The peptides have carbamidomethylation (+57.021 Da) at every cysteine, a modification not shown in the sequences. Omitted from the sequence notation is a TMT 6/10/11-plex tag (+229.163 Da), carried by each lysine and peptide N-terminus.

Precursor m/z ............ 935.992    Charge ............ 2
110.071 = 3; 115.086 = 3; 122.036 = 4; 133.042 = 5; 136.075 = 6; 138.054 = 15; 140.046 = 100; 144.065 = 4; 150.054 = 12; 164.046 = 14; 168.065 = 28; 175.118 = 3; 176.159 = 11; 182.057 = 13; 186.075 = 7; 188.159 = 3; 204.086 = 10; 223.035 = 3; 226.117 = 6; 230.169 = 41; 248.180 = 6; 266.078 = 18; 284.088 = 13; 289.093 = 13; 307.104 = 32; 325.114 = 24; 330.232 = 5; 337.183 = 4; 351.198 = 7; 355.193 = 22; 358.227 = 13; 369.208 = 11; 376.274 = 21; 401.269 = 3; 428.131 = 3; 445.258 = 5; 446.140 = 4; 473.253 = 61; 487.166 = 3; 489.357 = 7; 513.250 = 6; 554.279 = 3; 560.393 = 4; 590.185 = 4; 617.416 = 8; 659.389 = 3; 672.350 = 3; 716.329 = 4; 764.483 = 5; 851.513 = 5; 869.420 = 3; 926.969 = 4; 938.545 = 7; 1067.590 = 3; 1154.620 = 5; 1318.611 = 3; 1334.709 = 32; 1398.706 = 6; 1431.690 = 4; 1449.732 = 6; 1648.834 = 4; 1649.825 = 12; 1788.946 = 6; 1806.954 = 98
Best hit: QDPM(+15.99)SESSFGALK
Reliability: 90%
Calculated monoisotopic mass: 1869.9548 Da | Explained intensity: 31% | Bonds covered: 11 of 12 | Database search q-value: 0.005 | Protein match: Uncharacterized protein (NEMVEDRAFT_v1g243073, A7S5V7) | Organism: Nematostella vectensis | Measured neutral mass: 1869.969 Da | Residues the ladder does not order: P3-M4
Assigned peaks:
tag ion: 230.169
a1: 330.232
b1: 358.227
y1: 376.274
a2: 445.258
b2: 473.253
y2: 489.357
y3: 560.393
y4: 617.416
y5: 764.483
y6: 851.513
b6-CH4SO: 869.420
p-H2O²⁺: 926.969
y7: 938.545
y8: 1067.590
y9: 1154.620
b11-CH4SO: 1318.611
y11-CH4SO: 1334.709
y11: 1398.706
b12-CH4SO: 1431.690
y12-CH4SO: 1449.732

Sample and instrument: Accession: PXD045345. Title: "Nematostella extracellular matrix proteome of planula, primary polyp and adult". Sample origin: Nematostella vectensis. Recorded for this sample: material: decellularized mesoglea (extracellular matrix). Enzyme: trypsin. MS/MS acquired on Q Exactive.